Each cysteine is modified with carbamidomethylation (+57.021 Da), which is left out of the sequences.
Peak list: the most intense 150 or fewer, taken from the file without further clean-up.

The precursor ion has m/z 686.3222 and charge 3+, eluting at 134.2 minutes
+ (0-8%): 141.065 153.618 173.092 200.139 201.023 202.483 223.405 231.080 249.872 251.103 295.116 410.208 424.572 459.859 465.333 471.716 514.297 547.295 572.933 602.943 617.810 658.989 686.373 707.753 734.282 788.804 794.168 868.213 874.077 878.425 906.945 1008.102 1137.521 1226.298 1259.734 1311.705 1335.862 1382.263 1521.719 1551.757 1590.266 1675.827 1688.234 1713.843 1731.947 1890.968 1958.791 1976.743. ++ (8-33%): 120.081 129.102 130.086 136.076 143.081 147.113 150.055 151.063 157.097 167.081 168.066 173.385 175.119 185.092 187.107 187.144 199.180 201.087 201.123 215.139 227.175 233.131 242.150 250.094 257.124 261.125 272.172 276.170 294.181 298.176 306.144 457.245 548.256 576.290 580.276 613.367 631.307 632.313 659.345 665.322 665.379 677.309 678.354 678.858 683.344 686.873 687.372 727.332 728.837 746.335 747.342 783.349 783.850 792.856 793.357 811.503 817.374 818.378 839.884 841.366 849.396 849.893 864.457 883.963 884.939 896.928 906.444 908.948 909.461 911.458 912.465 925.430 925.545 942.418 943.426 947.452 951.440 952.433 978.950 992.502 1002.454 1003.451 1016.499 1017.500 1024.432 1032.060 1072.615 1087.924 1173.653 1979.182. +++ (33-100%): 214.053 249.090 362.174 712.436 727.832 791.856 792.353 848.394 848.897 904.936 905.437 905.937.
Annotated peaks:
ion	m/z
y1 +K	147.11
y2 +F	294.18
y3 +Y	457.25
y5 +SS	631.31
y6 +D	746.34
y7 +A	817.37
y9 +GQ	1002.45
y15^2	791.86
y16^2 +L	848.39
y17^2 +L	904.94
b2 +TM[Oxidation]	249.09
b3 +L	362.17
b6 +LE[Cation:Na]T	727.33
b8 +GG	841.37
b9 +T	942.42
y1-H2O	129.10
y1-NH3	130.09
y2-H2O	276.17
y16-NH3^2	839.88
b2-CH4SO	185.09
b2-H2O	231.08
b3-CH4SO	298.18
b9-CH4SO	878.43
int. GQA	257.12
immonium F	120.08
immonium Y	136.08
b2 isotope	250.09
y5 isotope	632.31
y6 isotope	747.34
y15^2 isotope	792.35
y15^2 2nd isotope	792.86
y15^2 3rd isotope	793.36
y7 isotope	818.38
y16^2 isotope	848.90
y16^2 2nd isotope	849.40
y16^2 3rd isotope	849.89
y17^2 isotope	905.44
y17^2 2nd isotope	905.94
y17^2 3rd isotope	906.44
b9 isotope	943.43
y9 isotope	1003.45
Peptide: TM[Oxidation]LLETGGTIGQADSSYFK + a sodium ion in place of a proton (+21.982 Da) (site open) (confidence 0.90)
Observed mass: 2055.945 Da

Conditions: Experimental condition: organism: human gut microbiota; material: fecal microbes (stool). Digestion protease: trypsin. Acquisition details: instrument Orbitrap Fusion, fragmentation HCD.